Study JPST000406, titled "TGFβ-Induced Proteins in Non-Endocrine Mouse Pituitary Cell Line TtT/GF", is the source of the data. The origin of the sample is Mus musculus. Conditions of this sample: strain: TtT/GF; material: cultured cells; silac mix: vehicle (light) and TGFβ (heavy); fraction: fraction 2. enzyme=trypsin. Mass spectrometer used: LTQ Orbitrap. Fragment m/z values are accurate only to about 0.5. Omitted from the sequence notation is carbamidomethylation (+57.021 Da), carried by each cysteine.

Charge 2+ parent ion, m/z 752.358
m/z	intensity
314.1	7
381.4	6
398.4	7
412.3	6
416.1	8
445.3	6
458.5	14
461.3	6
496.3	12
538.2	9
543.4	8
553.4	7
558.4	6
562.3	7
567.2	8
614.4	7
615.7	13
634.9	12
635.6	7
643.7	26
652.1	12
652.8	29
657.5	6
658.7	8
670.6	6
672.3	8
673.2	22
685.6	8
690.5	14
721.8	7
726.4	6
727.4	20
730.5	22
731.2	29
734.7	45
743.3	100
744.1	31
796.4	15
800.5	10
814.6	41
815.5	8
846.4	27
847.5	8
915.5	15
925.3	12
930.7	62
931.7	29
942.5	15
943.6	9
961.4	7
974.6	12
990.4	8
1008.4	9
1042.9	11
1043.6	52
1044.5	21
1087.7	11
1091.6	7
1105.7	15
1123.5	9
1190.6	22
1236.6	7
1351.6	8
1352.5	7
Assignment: AELFTQSCADLDK(+6) (0.99)
Chemical formula: C57[13C]6H100N16O24S; Calculated monoisotopic mass: 1502.7018 Da; Cleavages seen: 9 of 12; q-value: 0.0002; Source protein: Spectrin beta chain, non-erythrocytic 1 (Sptbn1, Q62261); Location: 1382-1394; Measured neutral mass: 1502.701 Da; Residues the ladder does not order: A1-L3, C8-A9
What each peak is: 743.3 [p-H2O²⁺], 1043.6 [y9], 814.6 [y7], 1190.6 [y10], 1044.5 [y9+i], 727.4 [y6], 942.5 [y8], 690.5 [b6], 496.3 [y4], 943.6 [y8+i], 1123.5 [b10], 672.3 [b6-H2O], 1351.6 [b12], 815.5 [y7+i], 1236.6 [b11], 314.1 [b3], 562.3 [b5], 1352.5 [b12+i], 461.3 [b4], 381.4 [y3]